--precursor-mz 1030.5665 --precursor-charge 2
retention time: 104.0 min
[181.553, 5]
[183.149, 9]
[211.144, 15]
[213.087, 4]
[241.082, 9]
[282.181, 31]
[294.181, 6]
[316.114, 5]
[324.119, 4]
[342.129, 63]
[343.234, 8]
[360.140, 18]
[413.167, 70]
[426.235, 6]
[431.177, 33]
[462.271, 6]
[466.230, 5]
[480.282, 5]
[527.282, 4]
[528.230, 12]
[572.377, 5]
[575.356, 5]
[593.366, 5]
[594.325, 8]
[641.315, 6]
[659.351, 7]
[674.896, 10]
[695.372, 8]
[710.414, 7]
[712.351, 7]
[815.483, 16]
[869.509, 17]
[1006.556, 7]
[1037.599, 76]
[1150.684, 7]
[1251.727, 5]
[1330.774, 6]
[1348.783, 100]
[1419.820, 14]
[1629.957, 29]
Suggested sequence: [Acetyl]-SETAPLAPTIPAPAEKTPVK
Confidence: 0.99
Alternatives: -
PTMs: acetylation on the N-terminus | Chemical formula: C93H154N22O30 | Intensity explained: 91% | Protein match: Histone H1.3 (H1-3, P16402) | Position in protein: 2-21 | Taxon: Homo sapiens | Measured neutral mass: 2059.118 Da
Marked peaks:
343.234,y3
572.377,y5
869.509,y8
1037.599,y10
1150.684,y11
1251.727,y12
1348.783,y13
674.896,y13++
1419.820,y14
710.414,y14++
1629.957,y16
815.483,y16++
360.140,b3
431.177,b4
528.230,b5
641.315,b6
712.351,b7
1330.774,y13-H2O
241.082,b2-H2O
342.129,b3-H2O
413.167,b4-H2O
183.149,int PL-CO
211.144,int PL
282.181,int APL
426.235,int PAEK
466.230,int PAPAE
480.282,int PLAPT
527.282,int PAEKT
593.366,int PLAPTI
594.325,int PAPAEK

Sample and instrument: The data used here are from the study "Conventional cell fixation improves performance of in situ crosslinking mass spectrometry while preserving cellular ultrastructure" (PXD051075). The study's record names Escherichia coli and Homo sapiens. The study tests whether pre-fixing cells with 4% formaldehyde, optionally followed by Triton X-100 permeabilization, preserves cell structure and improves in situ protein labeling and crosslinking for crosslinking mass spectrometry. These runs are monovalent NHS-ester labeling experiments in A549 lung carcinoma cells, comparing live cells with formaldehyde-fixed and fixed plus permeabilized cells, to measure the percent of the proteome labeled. Sample conditions: strain: A549; material: cells; treatment: 4% formaldehyde fixation; dose: 1 mM labeling reagent; time: 30 min labeling; medium: Ham's F-12K with 10% FBS. The proteins had been digested by trypsin. Peptides were fragmented with HCD and the spectra were recorded on Orbitrap Eclipse.